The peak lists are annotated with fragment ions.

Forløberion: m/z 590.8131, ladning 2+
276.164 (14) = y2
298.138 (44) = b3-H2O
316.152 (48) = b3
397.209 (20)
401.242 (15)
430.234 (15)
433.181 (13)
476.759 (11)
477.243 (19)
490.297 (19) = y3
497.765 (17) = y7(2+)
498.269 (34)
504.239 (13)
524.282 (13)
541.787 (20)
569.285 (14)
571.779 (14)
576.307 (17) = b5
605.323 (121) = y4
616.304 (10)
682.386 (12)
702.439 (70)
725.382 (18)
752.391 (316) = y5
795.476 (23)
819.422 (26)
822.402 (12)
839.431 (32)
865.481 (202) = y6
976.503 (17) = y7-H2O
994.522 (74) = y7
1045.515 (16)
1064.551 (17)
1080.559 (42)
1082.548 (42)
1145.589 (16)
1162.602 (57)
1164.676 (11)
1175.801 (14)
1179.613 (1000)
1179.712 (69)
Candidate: VSELFDK[hydroxyisobutyryl]TR
Assignment confidence: 0.90
Molecular formula: C52H85N13O18
Calculated monoisotopic mass: 1179.6136 Da
Precursor mass error: -1.6 ppm
Share of listed intensity explained: 34%
Cleavages seen: 6 of 8
Organism: Mus musculus
Order taken from the database: V1-S2, T8-R9

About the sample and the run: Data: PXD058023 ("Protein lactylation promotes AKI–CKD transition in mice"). Sample origin: Mus musculus. The sample: material: kidney. Proteins were digested with trypsin. Note that the instrument was timsTOF Pro. Note that fragments of known charge are reported as if singly charged.